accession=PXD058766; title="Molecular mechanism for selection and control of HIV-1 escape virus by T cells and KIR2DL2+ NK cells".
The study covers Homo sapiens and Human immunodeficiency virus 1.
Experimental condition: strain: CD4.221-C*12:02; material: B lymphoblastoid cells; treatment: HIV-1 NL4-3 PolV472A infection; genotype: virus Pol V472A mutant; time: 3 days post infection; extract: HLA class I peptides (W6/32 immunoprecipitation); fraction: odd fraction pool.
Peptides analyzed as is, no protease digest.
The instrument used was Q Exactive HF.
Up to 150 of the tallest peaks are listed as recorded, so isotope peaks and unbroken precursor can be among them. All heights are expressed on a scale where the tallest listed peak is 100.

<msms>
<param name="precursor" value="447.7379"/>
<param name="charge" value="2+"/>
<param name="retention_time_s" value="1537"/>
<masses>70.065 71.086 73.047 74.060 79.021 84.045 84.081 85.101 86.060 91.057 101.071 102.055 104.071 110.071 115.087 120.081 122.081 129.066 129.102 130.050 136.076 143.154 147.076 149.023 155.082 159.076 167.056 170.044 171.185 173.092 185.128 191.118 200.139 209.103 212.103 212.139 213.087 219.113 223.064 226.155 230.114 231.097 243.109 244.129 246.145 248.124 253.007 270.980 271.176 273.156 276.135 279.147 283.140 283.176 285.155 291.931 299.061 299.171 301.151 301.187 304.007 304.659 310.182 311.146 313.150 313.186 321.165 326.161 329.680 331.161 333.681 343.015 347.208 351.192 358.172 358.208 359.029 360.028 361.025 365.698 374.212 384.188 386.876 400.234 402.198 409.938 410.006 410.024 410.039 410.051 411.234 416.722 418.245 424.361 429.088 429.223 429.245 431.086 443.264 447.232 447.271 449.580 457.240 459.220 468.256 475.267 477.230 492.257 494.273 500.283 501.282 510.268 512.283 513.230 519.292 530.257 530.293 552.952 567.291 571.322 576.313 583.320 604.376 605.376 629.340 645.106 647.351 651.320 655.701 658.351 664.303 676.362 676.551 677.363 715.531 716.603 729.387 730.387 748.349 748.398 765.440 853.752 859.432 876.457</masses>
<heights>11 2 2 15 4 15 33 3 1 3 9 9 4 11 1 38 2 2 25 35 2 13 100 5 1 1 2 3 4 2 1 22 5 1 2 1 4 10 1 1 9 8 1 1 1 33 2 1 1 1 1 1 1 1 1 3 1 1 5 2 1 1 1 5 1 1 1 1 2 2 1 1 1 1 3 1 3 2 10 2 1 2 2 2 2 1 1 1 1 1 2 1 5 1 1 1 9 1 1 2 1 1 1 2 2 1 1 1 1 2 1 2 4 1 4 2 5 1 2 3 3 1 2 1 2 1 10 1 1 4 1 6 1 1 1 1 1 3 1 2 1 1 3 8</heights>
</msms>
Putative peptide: FAKATGATQ
Posterior probability: 99%
Calculated mass: 893.4607 Da | Intensity explained: 62% | Bonds covered: 7 of 8 | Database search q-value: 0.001 | Observed mass: 893.461 Da | Order not shown by the fragments: F1-A2
Assigned peaks: imm T 74.060, imm Q-NH3 84.045, imm K-NH3 84.081, imm Q 101.071, imm F 120.081, y1-H2O 129.066, y1-NH3 130.050, y1 147.076, internal AT-H2O 155.082, internal TG 159.076, internal AT 173.092, a2 191.118, internal AK 200.139, b2 219.113, y2-H2O 230.114, y2-NH3 231.097, y2 248.124, internal AKA 271.176, internal KAT-H2O 283.176, y3-H2O 301.151, internal KAT 301.187, y7-H2O^2 329.680, internal TGAT 331.161, b3 347.208, y4-H2O 358.172, internal KATG 358.208, b8-H2O^2 365.698, b4-H2O 400.234, b4 418.245, y5-H2O 459.220, y5 477.230, b5 519.292, y6-H2O 530.257, b6 576.313, b7-H2O 629.340, b7 647.351, y7-H2O 658.351, y7 676.362, y7+i 677.363, y8-H2O 729.387, b8-H2O 730.387, b8 748.398